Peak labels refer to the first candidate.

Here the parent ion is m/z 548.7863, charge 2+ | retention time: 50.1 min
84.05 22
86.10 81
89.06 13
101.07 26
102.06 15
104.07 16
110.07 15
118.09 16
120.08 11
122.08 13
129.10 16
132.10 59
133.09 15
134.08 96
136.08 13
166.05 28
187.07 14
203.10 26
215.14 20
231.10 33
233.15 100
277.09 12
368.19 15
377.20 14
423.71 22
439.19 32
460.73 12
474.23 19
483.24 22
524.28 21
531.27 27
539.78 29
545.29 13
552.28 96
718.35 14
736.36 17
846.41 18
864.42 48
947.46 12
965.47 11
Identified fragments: imm. E-H2O 84.05; imm. L/I 86.10; imm. Q 101.07; imm. E 102.06; imm. H 110.07; y1 132.10; a2 203.10; y2-H2O 215.14; b2 231.10; y2 233.15; b8-H2O(2+) 423.71; b4 439.19; b9-H2O(2+) 474.23; b9(2+) 483.24; a5 524.28; parent-H2O(2+) 539.78; y5 545.29; b5 552.28; b7-H2O 718.35; b7 736.36; b8-H2O 846.41; b8 864.42; b9-H2O 947.46; b9 965.47
Proposed peptide: TEAHLPSQTL
Probability correct: 99%
Modified residues: none
Theoretical neutral mass: 1095.5560 Da
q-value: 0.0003
Protein: WASH complex subunit 4 (WASHC4, Q2M389)
Position in protein: 767-776

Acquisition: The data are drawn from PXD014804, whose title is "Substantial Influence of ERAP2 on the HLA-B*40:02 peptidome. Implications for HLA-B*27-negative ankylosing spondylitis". Taxon: Homo sapiens. The sample: strain: HMy2.C1R transfected with HLA-B*40:02; material: B lymphoblastoid cells; extract: HLA class I-bound peptides (W6/32 immunoaffinity, acid elution). There was no protease digestion in this experiment. Recorded with HCD fragmentation (instrument: Q Exactive).